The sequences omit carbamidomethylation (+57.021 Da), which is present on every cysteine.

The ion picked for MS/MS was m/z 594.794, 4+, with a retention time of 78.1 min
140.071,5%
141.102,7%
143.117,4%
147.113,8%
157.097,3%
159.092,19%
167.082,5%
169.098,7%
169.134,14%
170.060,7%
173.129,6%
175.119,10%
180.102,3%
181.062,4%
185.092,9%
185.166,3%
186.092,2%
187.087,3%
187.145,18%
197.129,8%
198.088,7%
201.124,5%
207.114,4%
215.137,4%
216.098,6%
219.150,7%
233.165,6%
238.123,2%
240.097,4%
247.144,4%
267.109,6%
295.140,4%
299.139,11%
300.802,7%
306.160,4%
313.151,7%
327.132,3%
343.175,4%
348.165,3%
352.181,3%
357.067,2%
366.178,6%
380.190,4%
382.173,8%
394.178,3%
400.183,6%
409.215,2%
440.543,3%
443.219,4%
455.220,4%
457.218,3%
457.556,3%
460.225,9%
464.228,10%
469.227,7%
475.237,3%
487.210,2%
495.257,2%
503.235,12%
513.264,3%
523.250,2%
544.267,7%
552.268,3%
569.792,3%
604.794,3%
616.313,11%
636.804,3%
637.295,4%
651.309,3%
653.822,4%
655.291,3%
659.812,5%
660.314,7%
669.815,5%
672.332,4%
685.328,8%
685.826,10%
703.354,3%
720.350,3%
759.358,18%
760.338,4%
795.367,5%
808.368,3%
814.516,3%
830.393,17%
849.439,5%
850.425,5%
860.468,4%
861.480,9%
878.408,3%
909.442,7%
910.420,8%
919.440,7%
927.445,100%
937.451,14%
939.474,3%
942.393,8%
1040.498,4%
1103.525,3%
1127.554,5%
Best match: HEVHLSFSPSQSLPASQTHMR
Chance of being right: 0.99
PTMs: none; Molecular formula: C102H158N32O32S; Calculated mass: 2375.1441 Da; Intensity explained: 57%; Bonds covered: 16 of 20; Taxon: Rattus norvegicus; Measured neutral mass: 2375.147 Da
Interpreted peaks: 141.10 PA-28 internal; 157.10 SP-28 internal; 167.08 SP-18 internal; 169.10 PA internal; 173.13 LS-28 internal; 175.12 y1; 185.09 SP internal; 198.09 SQ-18 internal; 201.12 LS internal; 216.10 SQ internal; 267.11 b2; 306.16 y2; 313.15 b8^3; 343.18 b6-18^2; 348.17 b3-18; 352.18 b6^2; 366.18 b3; 400.18 SPSQ internal; 443.22 y3; 455.22 y8-18^2; 460.23 b8-18^2; 464.23 y8^2; 469.23 b8^2; 503.24 b4; 513.26 PSQSL internal; 544.27 y4; 552.27 b10-18^2; 616.31 b5; 655.29 y5-17; 659.81 b12-18^2; 660.31 b12-17^2; 672.33 y5; 703.35 b6; 720.35 y13^2; 759.36 y6; 830.39 y7; 850.43 b7; 909.44 y8-18; 910.42 y8-17; 919.44 b8-18; 927.45 y8; 937.45 b8; 1103.53 b10-18; 1127.55 y10

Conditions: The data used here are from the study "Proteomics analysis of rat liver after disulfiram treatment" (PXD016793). Source organism: Rattus norvegicus. Sample conditions: strain: Sprague-Dawley; material: liver; treatment: none (standard diet alone); dose: 0 mg/kg body weight; medium: standard diet; time: 12 weeks. Enzymatic digestion was performed using trypsin. The fragmentation method was HCD, and the measurements were made on Q Exactive.